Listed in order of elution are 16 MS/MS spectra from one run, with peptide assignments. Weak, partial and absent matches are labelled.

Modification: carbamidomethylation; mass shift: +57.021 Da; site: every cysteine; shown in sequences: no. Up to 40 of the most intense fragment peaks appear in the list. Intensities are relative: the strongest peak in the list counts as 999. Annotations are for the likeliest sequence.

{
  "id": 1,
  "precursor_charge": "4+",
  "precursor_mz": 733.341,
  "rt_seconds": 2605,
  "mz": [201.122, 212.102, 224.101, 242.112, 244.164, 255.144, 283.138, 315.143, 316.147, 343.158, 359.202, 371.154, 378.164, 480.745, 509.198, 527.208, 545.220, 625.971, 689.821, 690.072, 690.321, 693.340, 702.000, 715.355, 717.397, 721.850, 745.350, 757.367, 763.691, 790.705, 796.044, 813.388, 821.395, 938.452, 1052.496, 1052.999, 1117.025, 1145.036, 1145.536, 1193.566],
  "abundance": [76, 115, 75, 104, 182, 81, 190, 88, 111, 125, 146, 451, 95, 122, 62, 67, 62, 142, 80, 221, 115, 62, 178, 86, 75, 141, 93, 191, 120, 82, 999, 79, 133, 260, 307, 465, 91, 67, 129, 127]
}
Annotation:
- y6, 717.397
- y6²⁺, 359.202
- y8²⁺, 480.745
- y13²⁺, 693.340
- y14²⁺, 721.850
- y15²⁺, 757.367
- y16²⁺, 821.395
- y18²⁺, 938.452
- y18³⁺, 625.971
- y20²⁺, 1052.496
- y20³⁺, 702.000
- y23²⁺, 1145.036
- y23³⁺, 763.691
- y24²⁺, 1193.566
- y24³⁺, 796.044
- y28⁴⁺, 689.821
- b6, 545.220
- b6-H2O, 527.208
- internal PGG, 212.102
- internal PSG-H2O, 224.101
- internal PSG, 242.112
- internal PGGA, 283.138
- internal VDQ, 343.158
- internal PSGE, 371.154
- y28⁴⁺ isotope, 690.072
- y28⁴⁺ 2nd isotope, 690.321
- y20²⁺ isotope, 1052.999
- y23²⁺ isotope, 1145.536
First choice: SSPSGEPGGAPMPHQAGPGGVDQDSAEVRR
Estimated confidence: 0.90

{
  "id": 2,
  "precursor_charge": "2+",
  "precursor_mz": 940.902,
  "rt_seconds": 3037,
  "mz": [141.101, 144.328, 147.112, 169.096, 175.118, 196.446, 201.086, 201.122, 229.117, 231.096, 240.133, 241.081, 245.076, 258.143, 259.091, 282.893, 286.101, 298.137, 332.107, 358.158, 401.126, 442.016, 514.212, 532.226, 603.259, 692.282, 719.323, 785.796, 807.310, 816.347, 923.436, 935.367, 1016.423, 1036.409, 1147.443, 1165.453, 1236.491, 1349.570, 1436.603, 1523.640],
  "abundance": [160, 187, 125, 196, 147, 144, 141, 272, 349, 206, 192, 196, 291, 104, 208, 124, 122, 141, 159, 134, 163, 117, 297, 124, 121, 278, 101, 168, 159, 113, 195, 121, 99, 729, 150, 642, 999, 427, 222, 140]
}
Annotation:
- y6, 692.282
- y7, 807.310
- y8, 935.367
- y9, 1036.409
- y10, 1165.453
- y11, 1236.491
- y12, 1349.570
- y13, 1436.603
- y14, 1523.640
- b2, 229.117
- b3, 358.158
- b5, 532.226
- y10-H2O, 1147.443
- b5-H2O, 514.212
- a2, 201.122
- internal AE, 201.086
- internal ET, 231.096
- internal DE, 245.076
- internal DES, 332.107
First choice: IDESSLAETQDREADSD
Estimated confidence: 0.99

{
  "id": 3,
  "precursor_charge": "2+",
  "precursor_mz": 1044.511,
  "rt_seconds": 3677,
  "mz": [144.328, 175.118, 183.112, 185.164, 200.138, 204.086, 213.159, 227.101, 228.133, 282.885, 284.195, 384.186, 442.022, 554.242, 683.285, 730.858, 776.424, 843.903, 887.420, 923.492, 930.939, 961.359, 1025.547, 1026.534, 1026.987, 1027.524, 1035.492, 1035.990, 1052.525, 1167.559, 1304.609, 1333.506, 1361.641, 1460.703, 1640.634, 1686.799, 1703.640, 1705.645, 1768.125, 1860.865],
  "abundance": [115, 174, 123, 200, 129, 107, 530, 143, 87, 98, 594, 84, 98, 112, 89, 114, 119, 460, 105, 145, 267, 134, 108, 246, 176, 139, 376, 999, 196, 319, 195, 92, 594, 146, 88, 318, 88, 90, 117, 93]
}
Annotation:
- y1, 175.118
- y7, 776.424
- y8, 923.492
- y9, 1052.525
- y10, 1167.559
- y11, 1304.609
- y12, 1361.641
- y13, 1460.703
- y13²⁺, 730.858
- y15, 1686.799
- y15²⁺, 843.903
- y16²⁺, 887.420
- y17, 1860.865
- y17²⁺, 930.939
- b2, 228.133
- b4-H2O, 384.186
- a2, 200.138
- p-H2O²⁺, 1035.492
- p-NH3²⁺, 1035.990
- internal PE, 227.101
First choice: QVSSPEVGHDEFSTQTLAR
Estimated confidence: 0.90
Likely also present: VLAVNQENEQMM(ox)EDYEK [z=2] - b2 213.159, b3 284.195, y4 554.242, y5 683.285, y7 961.359, y13 1703.640

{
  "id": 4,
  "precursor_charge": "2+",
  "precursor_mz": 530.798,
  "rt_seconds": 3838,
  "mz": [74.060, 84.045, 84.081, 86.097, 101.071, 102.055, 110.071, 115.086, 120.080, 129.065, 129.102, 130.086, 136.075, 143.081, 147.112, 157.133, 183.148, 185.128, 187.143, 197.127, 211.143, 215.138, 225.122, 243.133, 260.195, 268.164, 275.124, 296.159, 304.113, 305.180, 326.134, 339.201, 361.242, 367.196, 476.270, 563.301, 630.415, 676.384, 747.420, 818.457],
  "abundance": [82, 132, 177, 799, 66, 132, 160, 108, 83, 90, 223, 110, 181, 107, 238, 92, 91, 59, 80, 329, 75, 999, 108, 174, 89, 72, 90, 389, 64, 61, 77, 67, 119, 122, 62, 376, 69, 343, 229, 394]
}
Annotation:
- y1, 147.112
- y2, 260.195
- y3, 361.242
- y4, 476.270
- y5, 563.301
- y6, 676.384
- y7, 747.420
- y8, 818.457
- b2, 243.133
- y1-H2O, 129.102
- y1-NH3, 130.086
- b2-H2O, 225.122
- b3-H2O, 296.159
- b4-H2O, 367.196
- a1, 102.055
- a2, 215.138
- internal AA-CO, 115.086
- internal AA, 143.081
- internal IA-CO, 157.133
- internal IA, 185.128
- internal SDT, 304.113
- imm. T, 74.060
- imm. E-H2O, 84.045
- imm. K-NH3, 84.081
- imm. L/I, 86.097
First choice: EIAALSDTIK
Estimated confidence: 0.99

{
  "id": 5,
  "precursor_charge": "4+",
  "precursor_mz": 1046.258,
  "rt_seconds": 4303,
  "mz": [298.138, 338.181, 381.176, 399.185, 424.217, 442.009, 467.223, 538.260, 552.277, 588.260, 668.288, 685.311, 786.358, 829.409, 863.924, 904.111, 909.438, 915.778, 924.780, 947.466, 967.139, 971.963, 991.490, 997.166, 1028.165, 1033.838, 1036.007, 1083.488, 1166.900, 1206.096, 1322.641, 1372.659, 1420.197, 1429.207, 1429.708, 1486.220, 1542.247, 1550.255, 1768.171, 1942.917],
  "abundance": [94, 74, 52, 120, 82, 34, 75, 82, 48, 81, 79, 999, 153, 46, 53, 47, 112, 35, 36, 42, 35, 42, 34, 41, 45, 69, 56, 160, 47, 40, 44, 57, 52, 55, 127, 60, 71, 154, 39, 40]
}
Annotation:
- y5, 588.260
- y6, 685.311
- y7, 786.358
- y10, 1083.488
- b3, 338.181
- b4, 467.223
- b5, 538.260
- b17²⁺, 863.924
- b19, 1942.917
- b19²⁺, 971.963
- b20²⁺, 1036.007
- b24²⁺, 1206.096
- b27²⁺, 1372.659
- b28²⁺, 1429.207
- b29²⁺, 1486.220
- b30²⁺, 1550.255
- b30³⁺, 1033.838
- y6-NH3, 668.288
- b28-H2O²⁺, 1420.197
- internal EAP, 298.138
- internal PAET, 399.185
- internal PPTQ, 424.217
- internal PPTQQ, 552.277
- b28²⁺ isotope, 1429.708
First choice: SIHEAPRPPEQGPTSAATDKPATATMTINQPAETPPTQQD
Estimated confidence: 0.90

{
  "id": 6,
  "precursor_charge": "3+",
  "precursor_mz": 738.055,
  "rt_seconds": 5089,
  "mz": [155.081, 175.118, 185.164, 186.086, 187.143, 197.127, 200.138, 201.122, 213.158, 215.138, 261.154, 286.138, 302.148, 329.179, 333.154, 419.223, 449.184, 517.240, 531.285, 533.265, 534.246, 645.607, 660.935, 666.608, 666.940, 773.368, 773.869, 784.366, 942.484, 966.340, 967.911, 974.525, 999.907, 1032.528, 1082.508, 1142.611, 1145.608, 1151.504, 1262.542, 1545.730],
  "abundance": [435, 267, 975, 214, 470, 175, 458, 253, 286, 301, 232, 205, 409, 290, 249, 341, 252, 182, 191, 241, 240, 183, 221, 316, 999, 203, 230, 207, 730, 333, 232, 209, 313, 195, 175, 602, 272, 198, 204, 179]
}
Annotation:
- y8, 1032.528
- y9, 1145.608
- y16²⁺, 942.484
- b2, 200.138
- b3, 329.179
First choice: AKEPEEAQAILETEQRLEK
Estimated confidence: 0.60

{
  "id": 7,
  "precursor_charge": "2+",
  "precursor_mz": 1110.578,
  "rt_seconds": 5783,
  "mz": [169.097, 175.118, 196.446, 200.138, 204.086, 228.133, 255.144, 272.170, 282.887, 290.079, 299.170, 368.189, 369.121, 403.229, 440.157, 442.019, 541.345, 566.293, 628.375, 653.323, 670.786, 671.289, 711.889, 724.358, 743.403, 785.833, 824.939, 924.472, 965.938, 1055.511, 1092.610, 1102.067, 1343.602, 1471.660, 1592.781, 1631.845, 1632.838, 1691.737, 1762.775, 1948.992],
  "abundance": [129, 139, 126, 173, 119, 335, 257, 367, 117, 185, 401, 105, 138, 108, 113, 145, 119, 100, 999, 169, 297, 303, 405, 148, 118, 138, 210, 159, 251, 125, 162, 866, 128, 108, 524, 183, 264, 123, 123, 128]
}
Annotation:
- y1, 175.118
- y2, 272.170
- y5, 541.345
- y6, 628.375
- y7, 743.403
- y13²⁺, 711.889
- y15²⁺, 824.939
- b2, 228.133
- b3, 299.170
- b14, 1592.781
- b18, 1948.992
- y2-NH3, 255.144
- y10-NH3, 1092.610
- y15-NH3, 1631.845
- a2, 200.138
- p-NH3²⁺, 1102.067
- internal AP, 169.097
- y15-NH3 isotope, 1632.838
First choice: NLALCPENQAPLRDSGVIPR
Estimated confidence: 0.90

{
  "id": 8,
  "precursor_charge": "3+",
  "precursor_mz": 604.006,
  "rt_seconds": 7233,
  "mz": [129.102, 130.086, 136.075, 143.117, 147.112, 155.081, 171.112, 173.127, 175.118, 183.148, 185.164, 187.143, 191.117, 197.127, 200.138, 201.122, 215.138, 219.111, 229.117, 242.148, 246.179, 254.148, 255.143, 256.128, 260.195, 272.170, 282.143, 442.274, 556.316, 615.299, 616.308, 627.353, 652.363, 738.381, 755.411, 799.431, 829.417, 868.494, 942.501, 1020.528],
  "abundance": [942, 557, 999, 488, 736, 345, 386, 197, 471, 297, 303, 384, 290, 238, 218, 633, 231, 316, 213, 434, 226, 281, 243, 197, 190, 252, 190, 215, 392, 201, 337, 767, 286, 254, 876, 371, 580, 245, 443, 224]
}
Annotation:
- y1, 175.118
- y2, 272.170
- y4, 442.274
- y5, 556.316
- y6, 627.353
- y7, 755.411
- y8, 868.494
- b5, 616.308
- b7, 829.417
- b8, 942.501
- y2-NH3, 255.143
- y7-NH3, 738.381
First choice: KLDCVVNILQANGLPR
Estimated confidence: 0.99

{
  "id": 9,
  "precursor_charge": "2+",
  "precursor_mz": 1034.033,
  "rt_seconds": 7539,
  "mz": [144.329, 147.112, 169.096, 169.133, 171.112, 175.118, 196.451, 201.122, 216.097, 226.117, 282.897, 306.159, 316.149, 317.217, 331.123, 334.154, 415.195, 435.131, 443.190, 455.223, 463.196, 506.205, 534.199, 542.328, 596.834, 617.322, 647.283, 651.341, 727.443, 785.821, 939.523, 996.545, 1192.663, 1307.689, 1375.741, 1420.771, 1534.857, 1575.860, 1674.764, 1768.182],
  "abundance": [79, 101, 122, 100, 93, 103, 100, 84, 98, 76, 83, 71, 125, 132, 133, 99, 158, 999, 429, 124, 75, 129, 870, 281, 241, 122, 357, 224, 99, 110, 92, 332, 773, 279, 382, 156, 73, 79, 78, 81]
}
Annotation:
- y1, 147.112
- y3, 317.217
- y5, 542.328
- y7, 727.443
- y9, 939.523
- y10, 996.545
- y12, 1192.663
- y12²⁺, 596.834
- y13, 1307.689
- y14, 1420.771
- b3, 435.131
- b4, 534.199
- b5, 647.283
- a4, 506.205
- internal LG, 171.112
- internal PQ, 226.117
First choice: (pyro)-QYCVILDPVGPDGKPQLGK
Estimated confidence: 0.99

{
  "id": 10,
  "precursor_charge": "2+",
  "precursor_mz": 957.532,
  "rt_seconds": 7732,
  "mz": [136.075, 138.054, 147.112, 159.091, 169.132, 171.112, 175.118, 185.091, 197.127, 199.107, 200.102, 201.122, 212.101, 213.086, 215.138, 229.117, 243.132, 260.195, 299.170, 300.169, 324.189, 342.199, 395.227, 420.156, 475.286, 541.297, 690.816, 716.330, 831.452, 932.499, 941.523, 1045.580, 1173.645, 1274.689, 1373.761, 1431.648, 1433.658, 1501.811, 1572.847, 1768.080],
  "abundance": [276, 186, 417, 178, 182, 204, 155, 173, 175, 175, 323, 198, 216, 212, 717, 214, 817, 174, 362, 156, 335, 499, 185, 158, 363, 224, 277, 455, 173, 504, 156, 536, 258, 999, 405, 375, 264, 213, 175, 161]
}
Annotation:
- y1, 147.112
- y2, 260.195
- y4, 475.286
- y7, 831.452
- y8, 932.499
- y9, 1045.580
- y10, 1173.645
- y11, 1274.689
- y12, 1373.761
- y13, 1501.811
- y14, 1572.847
- b2, 243.132
- b3, 342.199
- b5, 541.297
- b3-H2O, 324.189
- b4-H2O, 395.227
- a2, 215.138
- internal VA, 171.112
- internal AQ, 200.102
- internal VT, 201.122
- internal VAQ, 299.170
First choice: ELVAQVTQLTEQVNTLK
Estimated confidence: 0.99

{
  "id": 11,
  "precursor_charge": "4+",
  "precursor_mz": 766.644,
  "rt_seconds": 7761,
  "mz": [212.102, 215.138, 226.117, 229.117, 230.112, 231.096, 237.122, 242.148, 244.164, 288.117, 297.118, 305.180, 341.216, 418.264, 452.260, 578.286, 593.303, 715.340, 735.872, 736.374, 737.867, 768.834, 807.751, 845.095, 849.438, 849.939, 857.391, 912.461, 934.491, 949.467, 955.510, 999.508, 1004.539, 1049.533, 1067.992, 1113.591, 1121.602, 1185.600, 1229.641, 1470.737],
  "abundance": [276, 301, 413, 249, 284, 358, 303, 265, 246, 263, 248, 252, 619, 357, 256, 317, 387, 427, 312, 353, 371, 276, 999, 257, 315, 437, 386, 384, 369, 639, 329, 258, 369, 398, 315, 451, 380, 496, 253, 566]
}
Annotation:
- y6, 578.286
- y7, 715.340
- y11, 1185.600
- y11²⁺, 593.303
- y22³⁺, 807.751
- y25³⁺, 912.461
- y11-CH4SO, 1121.602
First choice: VTQGQEPPHLMSLFQGKPM(ox)IIHTGGTSR
Estimated confidence: 0.60
Likely also present: AQTEGINISEDALTHLADIGTK [z=3] - y3 305.180, y4 418.264, y9 955.510, y14 1470.737

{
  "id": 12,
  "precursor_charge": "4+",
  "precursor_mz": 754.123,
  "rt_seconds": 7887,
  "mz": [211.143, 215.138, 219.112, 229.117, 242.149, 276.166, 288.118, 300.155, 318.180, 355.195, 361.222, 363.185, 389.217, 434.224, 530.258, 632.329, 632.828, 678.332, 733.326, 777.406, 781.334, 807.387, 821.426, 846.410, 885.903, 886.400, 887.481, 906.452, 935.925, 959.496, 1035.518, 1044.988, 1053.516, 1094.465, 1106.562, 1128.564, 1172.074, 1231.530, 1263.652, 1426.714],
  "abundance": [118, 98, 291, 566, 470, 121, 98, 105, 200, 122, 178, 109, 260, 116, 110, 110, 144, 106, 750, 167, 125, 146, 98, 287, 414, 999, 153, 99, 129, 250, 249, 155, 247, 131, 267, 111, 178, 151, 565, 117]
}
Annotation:
- y7, 777.406
- y8, 906.452
- y9, 1053.516
- y11, 1263.652
- y11²⁺, 632.329
- y12, 1426.714
- y14²⁺, 821.426
- y18²⁺, 1035.518
- y19²⁺, 1128.564
- y20²⁺, 1172.074
- b2, 229.117
- b3, 300.155
- internal KYP, 389.217
- y11²⁺ isotope, 632.828
First choice: DLANGSLSWAEVESKYPIFEGQETSKK
Estimated confidence: 0.90

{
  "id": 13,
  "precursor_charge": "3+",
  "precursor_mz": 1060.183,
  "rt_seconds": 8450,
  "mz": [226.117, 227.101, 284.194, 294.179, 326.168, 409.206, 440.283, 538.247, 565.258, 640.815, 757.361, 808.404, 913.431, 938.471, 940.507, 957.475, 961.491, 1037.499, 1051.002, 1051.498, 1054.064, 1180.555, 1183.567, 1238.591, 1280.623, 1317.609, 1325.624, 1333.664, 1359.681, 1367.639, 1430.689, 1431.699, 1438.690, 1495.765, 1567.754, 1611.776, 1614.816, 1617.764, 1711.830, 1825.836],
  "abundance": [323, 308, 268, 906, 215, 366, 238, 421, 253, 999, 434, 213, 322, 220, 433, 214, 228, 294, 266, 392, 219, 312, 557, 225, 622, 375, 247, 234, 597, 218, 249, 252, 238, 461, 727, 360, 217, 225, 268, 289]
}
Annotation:
- y6, 757.361
- y10, 1183.567
- y11, 1280.623
- y11²⁺, 640.815
- y12, 1367.639
- y14, 1611.776
- b10²⁺, 565.258
- b12, 1325.624
- b13, 1438.690
- b14, 1567.754
- internal PDL, 326.168
First choice: DTDTNTPDRLPVIEPFSPPDLTPECPVR
Estimated confidence: 0.90

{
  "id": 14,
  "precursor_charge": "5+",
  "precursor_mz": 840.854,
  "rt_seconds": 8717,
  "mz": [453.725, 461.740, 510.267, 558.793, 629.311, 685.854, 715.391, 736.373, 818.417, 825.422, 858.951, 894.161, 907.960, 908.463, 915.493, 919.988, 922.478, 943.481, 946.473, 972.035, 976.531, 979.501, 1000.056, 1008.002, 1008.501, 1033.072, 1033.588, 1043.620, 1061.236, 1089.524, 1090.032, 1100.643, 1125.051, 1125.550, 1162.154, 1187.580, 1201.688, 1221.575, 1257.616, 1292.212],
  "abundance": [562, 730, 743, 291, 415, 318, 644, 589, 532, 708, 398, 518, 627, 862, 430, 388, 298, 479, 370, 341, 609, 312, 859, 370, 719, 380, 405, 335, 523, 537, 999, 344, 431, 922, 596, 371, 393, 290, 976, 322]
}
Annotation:
- y12²⁺, 715.391
- y15²⁺, 858.951
- y16²⁺, 915.493
- y17²⁺, 972.035
- y21²⁺, 1162.154
- y23²⁺, 1292.212
- y24³⁺, 894.161
- y29³⁺, 1061.236
- b7, 825.422
- b8, 922.478
- b8²⁺, 461.740
- b9²⁺, 510.267
- b10²⁺, 558.793
- b28³⁺, 1008.501
First choice: YSPLHNLPPPPYSGPPYPAVLLLTADHDDRVVPLHTLK
Estimated confidence: 0.90

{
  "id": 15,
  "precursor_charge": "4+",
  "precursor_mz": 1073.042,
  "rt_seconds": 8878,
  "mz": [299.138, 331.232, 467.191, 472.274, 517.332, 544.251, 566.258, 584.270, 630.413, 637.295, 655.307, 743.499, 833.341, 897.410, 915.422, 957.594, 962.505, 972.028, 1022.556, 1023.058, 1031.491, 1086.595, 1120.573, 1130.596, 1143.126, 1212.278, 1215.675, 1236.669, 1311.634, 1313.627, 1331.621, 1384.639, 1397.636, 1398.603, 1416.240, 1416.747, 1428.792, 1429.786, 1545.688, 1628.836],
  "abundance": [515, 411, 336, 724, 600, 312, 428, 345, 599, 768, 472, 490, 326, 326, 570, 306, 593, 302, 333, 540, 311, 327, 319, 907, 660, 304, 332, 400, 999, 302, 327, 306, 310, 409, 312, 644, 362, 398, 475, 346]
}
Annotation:
- y3, 331.232
- y5, 517.332
- y6, 630.413
- y7, 743.499
- y9, 957.594
- y11, 1215.675
- y13, 1429.786
- y18²⁺, 972.028
- y19²⁺, 1022.556
- y20²⁺, 1086.595
- y21²⁺, 1143.126
- y27²⁺, 1416.240
- y34³⁺, 1212.278
- b5, 584.270
- b6, 655.307
- b8, 915.422
- b14, 1545.688
- b4-H2O, 467.191
- b5-H2O, 566.258
- b6-H2O, 637.295
- b8-H2O, 897.410
- a2, 299.138
- internal PNFNA, 544.251
- y19²⁺ isotope, 1023.058
- y27²⁺ isotope, 1416.747
First choice: YYGTVAPYPNFNASSDASVLQTAINSKDVEEDVIISVLAK
Estimated confidence: 0.90

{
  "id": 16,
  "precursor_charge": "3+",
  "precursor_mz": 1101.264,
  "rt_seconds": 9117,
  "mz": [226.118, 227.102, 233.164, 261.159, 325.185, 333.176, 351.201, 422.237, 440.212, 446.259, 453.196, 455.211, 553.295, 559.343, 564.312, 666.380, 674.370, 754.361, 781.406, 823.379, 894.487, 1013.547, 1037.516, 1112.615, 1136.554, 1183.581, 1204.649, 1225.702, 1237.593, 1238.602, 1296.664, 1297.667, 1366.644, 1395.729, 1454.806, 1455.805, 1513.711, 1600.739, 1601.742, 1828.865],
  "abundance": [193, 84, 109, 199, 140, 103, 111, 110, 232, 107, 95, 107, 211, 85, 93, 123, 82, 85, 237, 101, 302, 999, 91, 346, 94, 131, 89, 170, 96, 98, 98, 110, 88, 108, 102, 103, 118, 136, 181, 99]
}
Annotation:
- y3, 333.176
- y4, 446.259
- y5, 559.343
- y6, 674.370
- y9, 1013.547
- y10, 1112.615
- y11, 1225.702
- y13, 1454.806
- y22²⁺, 1204.649
- b6, 666.380
- b7, 781.406
- b8, 894.487
- internal PQ, 226.118
- internal PE, 227.102
- internal PQV, 325.185
- internal PQVD, 440.212
- internal PPEE, 453.196
- internal PELD, 455.211
- internal PQVDL, 553.295
- y13 isotope, 1455.805
First choice: LDLPQVDLPPEETSLSLTQLVPELDLLGEK
Estimated confidence: 0.90

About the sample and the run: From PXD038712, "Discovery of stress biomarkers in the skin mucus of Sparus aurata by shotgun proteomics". The sample material stems from Sparus aurata. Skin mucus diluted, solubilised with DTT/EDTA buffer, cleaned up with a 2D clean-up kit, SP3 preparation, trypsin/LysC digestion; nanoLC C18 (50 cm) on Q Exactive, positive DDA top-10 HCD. Experimental condition: material: skin mucus; treatment: hypoxia. Peptides were generated by digestion with trypsin. The instrument was Q Exactive.